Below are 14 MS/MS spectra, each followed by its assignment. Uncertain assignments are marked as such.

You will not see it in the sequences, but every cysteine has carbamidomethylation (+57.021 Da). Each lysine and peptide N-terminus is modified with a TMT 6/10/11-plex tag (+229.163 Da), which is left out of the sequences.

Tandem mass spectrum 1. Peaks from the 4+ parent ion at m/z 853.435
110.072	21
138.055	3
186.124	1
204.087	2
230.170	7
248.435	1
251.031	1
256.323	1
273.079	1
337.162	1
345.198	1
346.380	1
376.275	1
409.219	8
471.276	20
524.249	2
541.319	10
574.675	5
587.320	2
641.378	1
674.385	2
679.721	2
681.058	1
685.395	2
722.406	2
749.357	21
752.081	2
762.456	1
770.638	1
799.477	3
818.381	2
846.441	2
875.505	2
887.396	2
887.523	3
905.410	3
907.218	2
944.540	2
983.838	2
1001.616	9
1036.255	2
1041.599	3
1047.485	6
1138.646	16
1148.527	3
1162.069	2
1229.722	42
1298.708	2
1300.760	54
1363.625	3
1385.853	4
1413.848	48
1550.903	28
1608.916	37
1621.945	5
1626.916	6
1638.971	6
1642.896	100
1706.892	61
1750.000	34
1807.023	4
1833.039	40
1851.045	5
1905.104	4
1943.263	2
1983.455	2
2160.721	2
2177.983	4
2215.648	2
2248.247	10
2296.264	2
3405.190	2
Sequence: KNQTALDALHAQTVSQTAASS[Phospho]PQDAYR
Chance of being right: 90%
Also possible: KNQTALDALHAQTVSQTAAS[Phospho]SPQDAYR 10%
Mods: phosphorylation on S21; Chemical formula: C136[13C]8H235N40[15N]2O51P; Explained intensity: 53%
Fragment annotation under the best match:
110.072 → immonium H
230.170 → intact tag
337.162 → int(HAQ)
409.219 → y3
524.249 → y4
541.319 → b11 3+
679.721 → b15 3+
722.406 → b16 3+
749.357 → y6
818.381 → y7-H3PO4
875.505 → b12 2+
905.410 → y8-H3PO4
1001.616 → b5
1047.485 → y10-H3PO4
1148.527 → y11-H3PO4
1229.722 → b7
1300.760 → b8
1363.625 → y13-H3PO4
1385.853 → a9
1413.848 → b9
1550.903 → b10
1621.945 → b11
1750.000 → b12
1833.039 → b13-H2O
1851.045 → b13
2248.247 → b17-H2O

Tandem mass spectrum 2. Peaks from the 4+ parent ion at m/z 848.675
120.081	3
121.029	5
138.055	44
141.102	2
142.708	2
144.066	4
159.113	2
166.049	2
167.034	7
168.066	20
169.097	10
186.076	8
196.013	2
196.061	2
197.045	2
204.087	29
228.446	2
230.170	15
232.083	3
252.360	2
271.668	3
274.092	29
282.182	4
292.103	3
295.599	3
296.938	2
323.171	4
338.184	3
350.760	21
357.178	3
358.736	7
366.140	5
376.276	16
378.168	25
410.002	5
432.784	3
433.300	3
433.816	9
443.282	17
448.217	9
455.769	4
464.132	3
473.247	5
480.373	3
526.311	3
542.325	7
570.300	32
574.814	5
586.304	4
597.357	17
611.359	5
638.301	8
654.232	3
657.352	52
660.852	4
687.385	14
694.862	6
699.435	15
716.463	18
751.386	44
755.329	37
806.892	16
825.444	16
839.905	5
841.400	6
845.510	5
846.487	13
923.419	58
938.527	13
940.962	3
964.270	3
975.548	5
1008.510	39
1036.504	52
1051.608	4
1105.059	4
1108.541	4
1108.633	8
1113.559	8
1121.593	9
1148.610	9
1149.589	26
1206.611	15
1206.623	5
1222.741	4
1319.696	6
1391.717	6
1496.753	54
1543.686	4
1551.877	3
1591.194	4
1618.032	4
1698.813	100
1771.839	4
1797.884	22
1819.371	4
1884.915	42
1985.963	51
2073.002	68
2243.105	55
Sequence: RS[Phospho]SDPALIGLSTSVSDSNFSSEEPSRK
Chance of being right: 65%
Also possible: RSS[Phospho]DPALIGLSTSVSDSNFSSEEPSRK 35%
Fragment annotation under the best match:
120.081 → immonium F
141.102 → int(PA-CO)
169.097 → int(PA)
230.170 → intact tag
271.668 → b3-H3PO4 2+
282.182 → int(PAL)
358.736 → y4 2+
376.276 → y1
378.168 → b4 2+
526.311 → b8-H3PO4 2+
542.325 → b3-H3PO4
574.814 → y8 2+
611.359 → b10-H3PO4 2+
657.352 → b4-H3PO4
694.862 → b11-H2O 2+
699.435 → y4-NH3
716.463 → y4
755.329 → b4
825.444 → b6-H3PO4
841.400 → y13-NH3 2+
845.510 → y5
923.419 → b6
938.527 → b7-H3PO4
1008.510 → a7
1036.504 → b7
1051.608 → b8-H3PO4
1108.633 → b9-H3PO4
1121.593 → a8
1148.610 → y8
1149.589 → b8
1206.611 → b9
1319.696 → b10
1391.717 → y10-H2O
1496.753 → y11
1698.813 → y13
1797.884 → y14
1884.915 → y15
1985.963 → y16
2073.002 → y17
2243.105 → y19

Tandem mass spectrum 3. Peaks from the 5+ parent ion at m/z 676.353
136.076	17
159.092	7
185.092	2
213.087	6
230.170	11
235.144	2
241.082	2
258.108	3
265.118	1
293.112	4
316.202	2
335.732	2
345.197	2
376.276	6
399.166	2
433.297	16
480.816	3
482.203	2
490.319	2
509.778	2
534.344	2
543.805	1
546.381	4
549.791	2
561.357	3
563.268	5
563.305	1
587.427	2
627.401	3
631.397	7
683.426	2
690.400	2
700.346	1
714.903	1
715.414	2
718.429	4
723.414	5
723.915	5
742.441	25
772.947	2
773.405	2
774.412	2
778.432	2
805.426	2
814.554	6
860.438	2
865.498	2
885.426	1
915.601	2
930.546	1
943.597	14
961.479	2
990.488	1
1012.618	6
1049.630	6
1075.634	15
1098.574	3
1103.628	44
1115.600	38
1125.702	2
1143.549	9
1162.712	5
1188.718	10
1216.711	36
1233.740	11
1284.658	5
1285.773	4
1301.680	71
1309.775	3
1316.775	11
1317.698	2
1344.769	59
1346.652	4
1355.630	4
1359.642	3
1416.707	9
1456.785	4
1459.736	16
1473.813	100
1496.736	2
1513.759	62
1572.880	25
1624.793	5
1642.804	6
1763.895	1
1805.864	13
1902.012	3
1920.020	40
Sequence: KLNECLQEVYEPDWPGRDEANK
Chance of being right: 99%
Also possible: -
Mods: only the fixed ones; Chemical formula: C140[13C]12H236N35[15N]3O46S; Explained intensity: 73%; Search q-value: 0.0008
Fragment annotation:
136.076 → immonium Y
159.092 → immonium W
185.092 → int(PD-CO)
213.087 → int(PD)
230.170 → intact tag
258.108 → int(QE)
265.118 → int(YE-CO)
293.112 → int(YE)
376.276 → y1
399.166 → int(PDW)
490.319 → y2
509.778 → y7 2+
543.805 → b5-NH3 2+
549.791 → y8-NH3 2+
561.357 → y3
587.427 → b1
690.400 → y4
700.346 → y10-NH3 2+
778.432 → b9-NH3 2+
805.426 → y5
814.554 → b3
915.601 → a4
943.597 → b4
1075.634 → a5
1098.574 → y8-NH3
1103.628 → b5
1115.600 → y8
1188.718 → a6
1216.711 → b6
1284.658 → y9-NH3
1301.680 → y9
1316.775 → a7
1344.769 → b7
1416.707 → y10
1456.785 → b8-NH3
1473.813 → b8
1496.736 → y11-NH3
1513.759 → y11
1572.880 → b9
1624.793 → y12-H2O
1642.804 → y12
1805.864 → y13

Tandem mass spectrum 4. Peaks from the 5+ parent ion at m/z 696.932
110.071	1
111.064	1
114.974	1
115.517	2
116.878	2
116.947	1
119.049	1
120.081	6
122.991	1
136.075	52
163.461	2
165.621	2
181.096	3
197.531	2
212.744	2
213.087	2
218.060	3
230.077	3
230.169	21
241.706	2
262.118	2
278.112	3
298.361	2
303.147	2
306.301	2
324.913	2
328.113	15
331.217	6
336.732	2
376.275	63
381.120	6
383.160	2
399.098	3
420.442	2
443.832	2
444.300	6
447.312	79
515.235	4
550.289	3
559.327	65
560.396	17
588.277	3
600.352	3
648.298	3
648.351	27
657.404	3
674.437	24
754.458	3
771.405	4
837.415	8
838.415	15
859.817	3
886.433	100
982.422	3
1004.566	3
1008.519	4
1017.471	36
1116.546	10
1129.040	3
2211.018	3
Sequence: TLDPDDMVYCGIYDNALDNDNYNLAK
Chance of being right: 90%
Also possible: -
Mods: only the fixed ones; Chemical formula: C145[13C]8H232N34[15N]2O52S2; Explained intensity: 78%; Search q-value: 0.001
Fragment annotation:
136.075 → immonium Y
213.087 → int(DP)
218.060 → int(CG)
230.077 → int(DN)
230.169 → intact tag
278.112 → int(NY)
328.113 → int(DPD)
331.217 → b1
376.275 → y1
381.120 → int(YCG)
444.300 → b2
447.312 → y2
559.327 → b3
560.396 → y3
674.437 → y4
771.405 → b5
886.433 → b6
1017.471 → b7
1116.546 → b8

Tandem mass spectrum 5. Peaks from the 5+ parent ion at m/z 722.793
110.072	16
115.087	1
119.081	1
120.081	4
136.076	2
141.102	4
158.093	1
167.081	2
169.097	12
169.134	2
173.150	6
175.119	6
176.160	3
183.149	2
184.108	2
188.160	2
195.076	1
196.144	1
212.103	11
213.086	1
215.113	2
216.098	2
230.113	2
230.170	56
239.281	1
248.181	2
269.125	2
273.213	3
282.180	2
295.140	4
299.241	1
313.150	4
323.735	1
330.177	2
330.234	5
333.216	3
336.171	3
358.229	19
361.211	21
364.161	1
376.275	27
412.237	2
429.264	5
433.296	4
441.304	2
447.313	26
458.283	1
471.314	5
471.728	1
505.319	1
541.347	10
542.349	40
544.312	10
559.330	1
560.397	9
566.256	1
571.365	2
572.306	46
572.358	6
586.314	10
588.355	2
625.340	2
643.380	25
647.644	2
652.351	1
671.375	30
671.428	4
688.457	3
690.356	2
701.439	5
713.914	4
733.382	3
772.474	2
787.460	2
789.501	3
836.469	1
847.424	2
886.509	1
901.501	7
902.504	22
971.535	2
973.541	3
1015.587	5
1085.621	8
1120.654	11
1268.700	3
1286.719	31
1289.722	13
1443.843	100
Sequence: MPNVPNTQPAIM[Oxidation]KPTEEHPAYTQIAK
Chance of being right: 90%
Also possible: -
Mods: oxidation on M12; Chemical formula: C152[13C]12H264N37[15N]3O46S2; Explained intensity: 42%; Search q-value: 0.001
Fragment annotation:
110.072 → immonium H
136.076 → immonium Y
230.170 → intact tag
282.180 → int(PAI)
295.140 → int(PNT-H2O)
313.150 → int(PNT)
333.216 → a1
361.211 → b1
364.161 → int(EHP)
376.275 → y1
447.313 → y2
544.312 → a3
560.397 → y3
572.306 → b3
643.380 → a4
671.375 → b4
671.428 → y4-NH3
688.457 → y4
772.474 → y5-NH3
789.501 → y5
1120.654 → y8

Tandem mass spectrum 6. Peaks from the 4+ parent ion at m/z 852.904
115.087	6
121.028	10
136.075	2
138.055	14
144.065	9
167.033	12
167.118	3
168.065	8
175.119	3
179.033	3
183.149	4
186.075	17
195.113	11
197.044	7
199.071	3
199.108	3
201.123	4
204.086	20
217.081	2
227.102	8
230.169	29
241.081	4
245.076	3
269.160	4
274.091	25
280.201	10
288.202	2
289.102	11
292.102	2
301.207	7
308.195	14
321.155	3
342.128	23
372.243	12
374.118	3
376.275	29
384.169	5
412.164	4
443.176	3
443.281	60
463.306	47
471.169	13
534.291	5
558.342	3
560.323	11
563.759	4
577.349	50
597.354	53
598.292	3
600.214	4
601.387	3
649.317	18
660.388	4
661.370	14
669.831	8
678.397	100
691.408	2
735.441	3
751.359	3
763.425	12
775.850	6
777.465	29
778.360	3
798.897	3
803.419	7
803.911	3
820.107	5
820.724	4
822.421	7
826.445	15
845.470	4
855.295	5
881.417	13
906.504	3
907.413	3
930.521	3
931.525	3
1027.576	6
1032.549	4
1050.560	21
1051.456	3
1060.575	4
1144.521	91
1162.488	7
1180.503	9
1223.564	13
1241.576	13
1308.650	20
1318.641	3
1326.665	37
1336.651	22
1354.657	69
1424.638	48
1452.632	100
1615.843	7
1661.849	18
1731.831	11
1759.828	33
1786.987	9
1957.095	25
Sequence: ERECS[Phospho]PSSPLPPLPEDEEGSEVTNSK
Chance of being right: 50%
Also possible: ERECSPSS[Phospho]PLPPLPEDEEGSEVTNSK 30%; ERECSPS[Phospho]SPLPPLPEDEEGSEVTNSK 10%
Fragment annotation under the best match:
167.118 → int(PP-CO)
195.113 → int(PP)
199.071 → int(SE-H2O)
199.108 → int(PE-CO)
201.123 → int(VT)
217.081 → int(SE)
227.102 → int(PE)
230.169 → intact tag
245.076 → int(ED)
308.195 → int(PLP)
342.128 → int(PED)
374.118 → int(EDE)
376.275 → y1
463.306 → y2
471.169 → int(PEDE)
534.291 → int(PPLPE)
560.323 → y3-NH3
577.349 → y3
600.214 → int(PEDEE)
649.317 → int(PPLPED)
660.388 → y4-H2O
661.370 → y4-NH3
678.397 → y4
777.465 → y5
906.504 → y6
1032.549 → y8-H2O
1050.560 → y8
1144.521 → b8-H3PO4
1241.576 → b9-H3PO4
1308.650 → y10
1354.657 → b10-H3PO4
1424.638 → a10
1452.632 → b10
1661.849 → b13-H3PO4
1731.831 → a13
1759.828 → b13

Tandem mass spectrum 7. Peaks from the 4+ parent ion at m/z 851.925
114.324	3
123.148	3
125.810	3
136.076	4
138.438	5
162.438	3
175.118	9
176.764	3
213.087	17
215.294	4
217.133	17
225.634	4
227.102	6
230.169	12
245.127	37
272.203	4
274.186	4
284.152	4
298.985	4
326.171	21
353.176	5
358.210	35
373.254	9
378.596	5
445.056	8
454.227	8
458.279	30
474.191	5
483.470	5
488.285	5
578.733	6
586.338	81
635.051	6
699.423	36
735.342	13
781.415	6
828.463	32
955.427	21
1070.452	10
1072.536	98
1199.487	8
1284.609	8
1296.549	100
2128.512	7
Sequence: EVQLEEDPDLQLPFLLPEDGYSCDVVR
Chance of being right: 99%
Also possible: -
Mods: only the fixed ones; Chemical formula: C148[13C]4H235N34[15N]O51S; Explained intensity: 87%; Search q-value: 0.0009
Fragment annotation:
136.076 → immonium Y
175.118 → y1
213.087 → int(DP)
217.133 → int(PF-CO)
227.102 → int(PE)
230.169 → intact tag
245.127 → int(PF)
274.186 → y2
326.171 → int(PDL)
358.210 → int(LPF)
373.254 → y3
454.227 → int(PDLQ)
458.279 → b2
488.285 → y4
586.338 → b3
699.423 → b4
735.342 → y6
828.463 → b5
955.427 → y8
1070.452 → y9
1072.536 → b7
1199.487 → y10
1284.609 → b9
1296.549 → y11

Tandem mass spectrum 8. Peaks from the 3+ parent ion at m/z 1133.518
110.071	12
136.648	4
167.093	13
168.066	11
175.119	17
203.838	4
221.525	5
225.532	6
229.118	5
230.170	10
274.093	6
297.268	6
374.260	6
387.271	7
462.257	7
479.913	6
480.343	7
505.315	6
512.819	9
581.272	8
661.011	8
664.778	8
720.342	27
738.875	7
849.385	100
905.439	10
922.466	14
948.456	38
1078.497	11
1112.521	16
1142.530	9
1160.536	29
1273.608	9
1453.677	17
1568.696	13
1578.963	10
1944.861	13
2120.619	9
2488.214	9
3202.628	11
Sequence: MTEEEVEM[Oxidation]LVAGHEDSNGCINYEELVR
Chance of being right: 90%
Also possible: -
Mods: oxidation on M8; Chemical formula: C138[13C]4H225N36[15N]O53S3; Explained intensity: 61%; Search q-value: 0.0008
Fragment annotation:
110.071 → immonium H
175.119 → y1
229.118 → int(EV)
230.170 → intact tag
387.271 → y3
462.257 → b2
720.342 → b4
849.385 → b5
905.439 → y7-NH3
922.466 → y7
948.456 → b6
1160.536 → b8-CH4SO
1453.677 → y12
1568.696 → y13
1944.861 → y17-H2O

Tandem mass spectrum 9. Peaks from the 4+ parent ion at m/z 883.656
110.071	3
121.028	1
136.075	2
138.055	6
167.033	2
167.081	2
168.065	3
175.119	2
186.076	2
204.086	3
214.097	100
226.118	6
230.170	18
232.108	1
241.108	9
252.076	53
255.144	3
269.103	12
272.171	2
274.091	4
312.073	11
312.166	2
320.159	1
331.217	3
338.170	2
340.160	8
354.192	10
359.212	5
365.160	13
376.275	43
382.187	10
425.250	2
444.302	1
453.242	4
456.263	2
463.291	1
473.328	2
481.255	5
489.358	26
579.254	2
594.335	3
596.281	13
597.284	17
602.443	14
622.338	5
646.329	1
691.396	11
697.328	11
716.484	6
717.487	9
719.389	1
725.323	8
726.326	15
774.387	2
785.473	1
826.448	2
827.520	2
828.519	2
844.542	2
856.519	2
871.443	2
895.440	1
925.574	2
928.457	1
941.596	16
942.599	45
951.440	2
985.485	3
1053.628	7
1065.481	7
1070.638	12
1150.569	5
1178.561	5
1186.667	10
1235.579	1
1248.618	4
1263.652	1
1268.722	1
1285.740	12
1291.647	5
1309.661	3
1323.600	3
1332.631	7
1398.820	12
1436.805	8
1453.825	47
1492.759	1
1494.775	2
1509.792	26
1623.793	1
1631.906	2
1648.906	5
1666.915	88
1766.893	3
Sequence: EPPS[Phospho]PPPSEHLYHQT[Phospho]LPSYGGPGAGGPYPR
Chance of being right: 35%
Also possible: EPPS[Phospho]PPPS[Phospho]EHLYHQTLPSYGGPGAGGPYPR 30%; EPPS[Phospho]PPPSEHLY[Phospho]HQTLPSYGGPGAGGPYPR 20%
Fragment annotation under the best match:
110.071 → immonium H
136.075 → immonium Y
175.119 → y1
230.170 → intact tag
255.144 → y2-NH3
272.171 → y2
331.217 → a1
359.212 → b1
456.263 → b2
622.338 → b4-H3PO4
646.329 → y6
719.389 → b5-H3PO4
774.387 → y8
871.443 → y9
928.457 → y10
985.485 → y11
1235.579 → y13
1332.631 → y14

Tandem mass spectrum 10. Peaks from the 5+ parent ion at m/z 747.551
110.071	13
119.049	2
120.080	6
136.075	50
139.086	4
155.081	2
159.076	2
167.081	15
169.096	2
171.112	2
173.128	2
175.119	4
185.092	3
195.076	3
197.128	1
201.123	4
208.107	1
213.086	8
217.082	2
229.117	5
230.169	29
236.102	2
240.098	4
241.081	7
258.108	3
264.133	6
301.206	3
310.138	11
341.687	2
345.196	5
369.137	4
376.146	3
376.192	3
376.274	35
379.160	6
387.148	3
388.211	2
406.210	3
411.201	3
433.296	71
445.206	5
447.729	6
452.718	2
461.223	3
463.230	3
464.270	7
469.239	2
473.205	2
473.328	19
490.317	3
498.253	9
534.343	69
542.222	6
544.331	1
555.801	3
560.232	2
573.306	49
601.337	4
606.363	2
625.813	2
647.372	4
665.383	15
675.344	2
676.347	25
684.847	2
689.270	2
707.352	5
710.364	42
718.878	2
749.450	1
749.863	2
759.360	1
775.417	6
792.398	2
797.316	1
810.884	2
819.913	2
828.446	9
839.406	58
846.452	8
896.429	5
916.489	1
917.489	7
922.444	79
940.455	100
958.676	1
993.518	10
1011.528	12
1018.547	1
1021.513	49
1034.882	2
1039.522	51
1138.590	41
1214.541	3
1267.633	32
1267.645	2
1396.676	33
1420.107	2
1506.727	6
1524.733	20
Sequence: DIDHETVVEEQIIGENS[Phospho]PPDYSEYMTGK
Chance of being right: 55%
Also possible: DIDHETVVEEQIIGENSPPDYS[Phospho]EYMTGK 40%
Fragment annotation under the best match:
110.071 → immonium H
136.075 → immonium Y
159.076 → int(TG)
171.112 → int(IG)
173.128 → int(TV-CO)
185.092 → int(PD-CO)
201.123 → int(TV)
213.086 → int(PD)
217.082 → int(SE)
229.117 → int(ID)
230.169 → intact tag
240.098 → int(EQ-H2O)
258.108 → int(EQ)
310.138 → int(PPD)
345.196 → b1
369.137 → int(EEQ-H2O)
376.146 → int(PDY)
376.274 → y1
387.148 → int(EEQ)
406.210 → y5-NH3 2+
411.201 → b5-H2O 2+
433.296 → y2
473.205 → int(PPDY)
534.343 → y3
560.232 → int(PPDYS)
573.306 → b3
647.372 → y4-H2O
665.383 → y4
710.364 → b4
828.446 → y5
839.406 → b5
922.444 → b6-H2O
940.455 → b6
1011.528 → a7
1021.513 → b7-H2O
1039.522 → b7
1138.590 → b8
1267.633 → b9
1396.676 → b10
1506.727 → b11-H2O
1524.733 → b11

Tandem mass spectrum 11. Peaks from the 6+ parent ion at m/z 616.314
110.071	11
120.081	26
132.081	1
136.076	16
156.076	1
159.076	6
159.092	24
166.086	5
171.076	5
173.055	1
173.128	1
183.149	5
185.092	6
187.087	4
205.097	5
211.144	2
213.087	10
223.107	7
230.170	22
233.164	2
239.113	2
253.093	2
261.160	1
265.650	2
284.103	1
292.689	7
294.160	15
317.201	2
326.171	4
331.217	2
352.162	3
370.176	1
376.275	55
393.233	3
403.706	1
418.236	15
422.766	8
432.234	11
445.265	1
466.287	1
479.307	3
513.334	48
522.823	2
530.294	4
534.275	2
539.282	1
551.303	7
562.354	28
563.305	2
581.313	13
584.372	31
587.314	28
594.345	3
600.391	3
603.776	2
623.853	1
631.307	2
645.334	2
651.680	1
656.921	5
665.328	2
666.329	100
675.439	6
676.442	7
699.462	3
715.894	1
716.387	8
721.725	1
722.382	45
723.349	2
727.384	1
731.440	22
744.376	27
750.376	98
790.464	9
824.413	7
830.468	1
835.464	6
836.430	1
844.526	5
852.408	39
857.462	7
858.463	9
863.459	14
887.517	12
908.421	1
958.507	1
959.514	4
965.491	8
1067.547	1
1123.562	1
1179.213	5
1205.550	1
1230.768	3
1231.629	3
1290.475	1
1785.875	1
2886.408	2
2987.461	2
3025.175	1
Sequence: SSFDWLTGSSTDPLVDHTSPSSDSLLFAHK
Chance of being right: 99%
Also possible: -
Mods: only the fixed ones; Chemical formula: C159[13C]8H252N38[15N]2O54; Explained intensity: 50%; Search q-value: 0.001
Fragment annotation:
110.071 → immonium H
120.081 → immonium F
159.076 → int(TG)
159.092 → immonium W
183.149 → int(PL-CO)
185.092 → int(SP)
211.144 → int(PL)
213.087 → int(DP)
230.170 → intact tag
233.164 → int(LF-CO)
239.113 → int(HT)
253.093 → int(DH)
261.160 → int(LF)
292.689 → y3 2+
317.201 → b1
326.171 → int(DPL)
352.162 → int(VDH)
376.275 → y1
422.766 → y5 2+
479.307 → y6 2+
513.334 → y2
522.823 → y7 2+
551.303 → b3
584.372 → y3
623.853 → y9 2+
666.329 → b4
715.894 → y11 2+
727.384 → y18 3+
731.440 → y4
824.413 → a5
844.526 → y5
852.408 → b5
965.491 → b6
1123.562 → b8

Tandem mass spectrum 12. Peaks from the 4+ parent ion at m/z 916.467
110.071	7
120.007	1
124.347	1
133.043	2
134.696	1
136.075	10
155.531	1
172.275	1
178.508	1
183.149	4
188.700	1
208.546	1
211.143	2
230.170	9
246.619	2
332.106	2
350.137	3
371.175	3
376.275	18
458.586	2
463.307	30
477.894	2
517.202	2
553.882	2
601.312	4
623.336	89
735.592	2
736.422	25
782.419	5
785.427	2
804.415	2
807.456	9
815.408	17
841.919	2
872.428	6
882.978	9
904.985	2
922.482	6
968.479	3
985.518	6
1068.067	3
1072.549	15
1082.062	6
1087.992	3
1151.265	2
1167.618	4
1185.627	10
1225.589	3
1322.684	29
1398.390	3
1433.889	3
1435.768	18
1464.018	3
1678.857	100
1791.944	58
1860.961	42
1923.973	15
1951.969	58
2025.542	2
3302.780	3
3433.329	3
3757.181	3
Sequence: DNAAVDGISLHLQDICPLLYSTDDAICSK
Chance of being right: 99%
Also possible: -
Mods: only the fixed ones; Chemical formula: C152[13C]8H258N38[15N]2O53S2; Explained intensity: 83%; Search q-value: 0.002
Fragment annotation:
110.071 → immonium H
133.043 → immonium C(cam)
136.075 → immonium Y
183.149 → int(PL-CO)
211.143 → int(PL)
230.170 → intact tag
332.106 → int(TDD)
371.175 → int(ICP)
376.275 → y1
463.307 → y2
517.202 → int(QDIC)
601.312 → b4
623.336 → y3
736.422 → y4
782.419 → b13 2+
807.456 → y5
815.408 → b6
872.428 → b7
922.482 → y6
968.479 → b8-NH3
985.518 → b8
1072.549 → b9
1167.618 → b10-H2O
1185.627 → b10
1225.589 → y9
1322.684 → b11
1435.768 → b12
1678.857 → b14
1791.944 → b15
1923.973 → a16
1951.969 → b16

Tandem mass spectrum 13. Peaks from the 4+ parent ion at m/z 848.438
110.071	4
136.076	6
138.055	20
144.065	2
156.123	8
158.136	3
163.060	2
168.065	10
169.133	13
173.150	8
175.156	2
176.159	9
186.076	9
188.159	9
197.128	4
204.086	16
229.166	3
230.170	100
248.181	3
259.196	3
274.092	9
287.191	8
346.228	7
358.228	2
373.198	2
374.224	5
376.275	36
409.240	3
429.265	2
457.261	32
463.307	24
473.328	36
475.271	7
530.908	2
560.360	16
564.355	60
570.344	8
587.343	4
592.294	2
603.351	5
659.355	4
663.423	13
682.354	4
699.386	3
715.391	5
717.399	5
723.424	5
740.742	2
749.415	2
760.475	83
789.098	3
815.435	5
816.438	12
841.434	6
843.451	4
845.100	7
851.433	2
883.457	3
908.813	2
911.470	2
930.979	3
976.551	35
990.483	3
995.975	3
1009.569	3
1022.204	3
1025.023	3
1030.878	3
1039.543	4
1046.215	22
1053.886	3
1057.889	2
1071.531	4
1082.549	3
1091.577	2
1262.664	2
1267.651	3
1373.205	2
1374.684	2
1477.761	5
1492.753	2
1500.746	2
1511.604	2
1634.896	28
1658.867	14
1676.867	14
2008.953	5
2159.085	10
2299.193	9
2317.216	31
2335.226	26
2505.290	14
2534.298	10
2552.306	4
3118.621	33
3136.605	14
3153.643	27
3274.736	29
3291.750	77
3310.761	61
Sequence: GSTIET[Phospho]EQKEDKGEDSEPVTSK
Chance of being right: 99%
Also possible: -
Mods: phosphorylation on T6; Chemical formula: C129[13C]16H241N30[15N]4O55P; Explained intensity: 43%
Fragment annotation:
230.170 → intact tag
259.196 → a1
287.191 → b1
346.228 → a2
374.224 → b2
376.275 → y1
457.261 → b3-H2O
463.307 → y2
475.271 → b3
564.355 → y3
570.344 → b4-H2O
659.355 → int(EDKG)
663.423 → y4
699.386 → b5-H2O
717.399 → b5
760.475 → y5
930.979 → y13-H2O 2+
976.551 → y7
1091.577 → y8
1500.746 → y20-NH3 2+
1634.896 → y11
1658.867 → b11-H3PO4
2317.216 → b15-H3PO4

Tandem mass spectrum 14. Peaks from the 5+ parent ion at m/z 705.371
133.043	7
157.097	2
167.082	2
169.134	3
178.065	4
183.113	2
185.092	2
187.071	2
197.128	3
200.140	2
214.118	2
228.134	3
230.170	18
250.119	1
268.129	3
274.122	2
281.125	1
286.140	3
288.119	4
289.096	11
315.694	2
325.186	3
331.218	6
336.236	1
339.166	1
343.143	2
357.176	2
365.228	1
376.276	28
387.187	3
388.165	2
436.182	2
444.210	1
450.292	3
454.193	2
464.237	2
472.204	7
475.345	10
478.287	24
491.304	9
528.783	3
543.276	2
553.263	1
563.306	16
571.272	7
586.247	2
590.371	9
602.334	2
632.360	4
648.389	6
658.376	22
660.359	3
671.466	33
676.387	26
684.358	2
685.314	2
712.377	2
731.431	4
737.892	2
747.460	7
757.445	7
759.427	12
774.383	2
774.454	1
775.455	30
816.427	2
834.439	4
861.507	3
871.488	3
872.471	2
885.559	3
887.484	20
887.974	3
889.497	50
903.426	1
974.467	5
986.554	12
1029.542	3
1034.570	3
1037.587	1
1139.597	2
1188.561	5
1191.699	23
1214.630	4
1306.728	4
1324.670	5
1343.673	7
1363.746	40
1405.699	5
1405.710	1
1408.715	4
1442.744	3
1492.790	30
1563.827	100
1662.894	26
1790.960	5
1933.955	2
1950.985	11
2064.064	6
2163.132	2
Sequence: TFPTVNPSTGEVICQVAEGDKEDVDK
Chance of being right: 99%
Also possible: -
Mods: only the fixed ones; Chemical formula: C144[13C]12H251N34[15N]3O52S; Explained intensity: 75%; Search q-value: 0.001
Fragment annotation:
133.043 → immonium C(cam)
157.097 → int(PS-CO)
167.082 → int(PS-H2O)
185.092 → int(PS)
187.071 → int(GE)
200.140 → int(QV-CO)
214.118 → int(VN)
228.134 → int(QV)
230.170 → intact tag
268.129 → int(PST-H2O)
274.122 → int(IC)
286.140 → int(PST)
288.119 → int(TGE)
289.096 → int(CQ)
331.218 → b1
357.176 → int(VAEG)
376.276 → y1
387.187 → int(TGEV)
388.165 → int(CQV)
450.292 → a2
472.204 → int(PSTGE)
478.287 → b2
491.304 → y2
571.272 → int(PSTGEV)
590.371 → y3
602.334 → int(DKE)
648.389 → a4
658.376 → b4-H2O
676.387 → b4
737.892 → y9-H2O 2+
747.460 → a5
757.445 → b5-H2O
775.455 → b5
816.427 → y5-H2O
834.439 → y5
861.507 → a6
871.488 → b6-H2O
872.471 → b6-NH3
889.497 → b6
986.554 → b7
1191.699 → y6
1214.630 → b10-NH3
1306.728 → y7
1343.673 → b11-NH3
1363.746 → y8
1442.744 → b12-NH3
1492.790 → y9
1563.827 → y10
1662.894 → y11
1790.960 → y12
1933.955 → y13-NH3
1950.985 → y13
2064.064 → y14
2163.132 → y15

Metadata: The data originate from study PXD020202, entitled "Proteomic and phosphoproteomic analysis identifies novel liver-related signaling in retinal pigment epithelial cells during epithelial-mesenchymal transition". The sample under study is from Homo sapiens. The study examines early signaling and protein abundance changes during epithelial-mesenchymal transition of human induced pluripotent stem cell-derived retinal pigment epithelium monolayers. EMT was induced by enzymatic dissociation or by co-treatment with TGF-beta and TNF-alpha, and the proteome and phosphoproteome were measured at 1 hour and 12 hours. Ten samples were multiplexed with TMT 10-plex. Urea lysis, reduction/alkylation, trypsin digestion, TMT 10-plex labelling, high-pH reversed-phase fractionation (24 global, 12 Fe3+-IMAC phospho fractions), nano C18 LC on Q Exactive, data-dependent HCD top 12. The peptides come from proteins digested with trypsin. Analysis was carried out on Q Exactive. The peak lists were processed by MaxQuant, which moves fragments of known charge to their 1+ m/z.